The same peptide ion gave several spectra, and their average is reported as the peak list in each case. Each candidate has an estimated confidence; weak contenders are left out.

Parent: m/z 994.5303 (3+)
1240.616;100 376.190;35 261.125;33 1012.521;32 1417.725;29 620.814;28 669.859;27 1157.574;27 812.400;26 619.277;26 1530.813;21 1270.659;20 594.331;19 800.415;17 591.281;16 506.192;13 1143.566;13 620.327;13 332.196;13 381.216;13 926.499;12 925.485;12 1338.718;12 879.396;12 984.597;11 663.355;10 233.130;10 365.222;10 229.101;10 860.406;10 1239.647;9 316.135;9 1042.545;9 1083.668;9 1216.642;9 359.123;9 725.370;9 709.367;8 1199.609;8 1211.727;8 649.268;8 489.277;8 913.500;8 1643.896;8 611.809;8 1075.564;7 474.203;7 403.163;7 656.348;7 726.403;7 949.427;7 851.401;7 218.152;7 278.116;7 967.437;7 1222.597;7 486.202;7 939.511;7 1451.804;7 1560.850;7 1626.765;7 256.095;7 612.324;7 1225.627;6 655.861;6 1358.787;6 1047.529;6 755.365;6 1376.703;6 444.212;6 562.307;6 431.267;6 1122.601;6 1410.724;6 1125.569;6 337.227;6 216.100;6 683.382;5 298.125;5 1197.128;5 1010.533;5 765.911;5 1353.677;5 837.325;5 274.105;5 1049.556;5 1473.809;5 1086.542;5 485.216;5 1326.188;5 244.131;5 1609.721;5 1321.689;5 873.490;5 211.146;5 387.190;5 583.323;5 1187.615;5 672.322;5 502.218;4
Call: GVLNDLAKQEGNVILFIDELHTMVGAGK
Assignment confidence: very strong
PTMs: none
Elemental formula: C132H217N35O41S
Explained intensity: 32%
Cleavages seen: 14 of 27
Protein: Chaperone protein ClpB (clpB, P63284)
Order not fixed by the main ion series: G1-A7, K8-N12, G25-K28
Labelled peaks: 376.19 = internal-FID; 1417.73 = y13; 669.86 = b13^2+; 1157.57 = y11; 1530.81 = y14; 1270.66 = y12; 594.33 = b6-H2O; 800.42 = y8; 620.33 = b12^2+; 332.20 = y4; 1338.72 = b13; 663.36 = y7; 1239.65 = b12; 1042.55 = y10; 709.37 = y13^2+; 489.28 = internal-LFID; 913.50 = y9; 1643.90 = y15; 611.81 = b12-NH3^2+; 726.40 = b14^2+; 1451.80 = b14; 562.31 = y6; 431.27 = y5; 683.38 = b7; 765.91 = y14^2+; 1321.69 = b13-NH3

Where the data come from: Organism: Escherichia coli. Fragmentation used: HCD.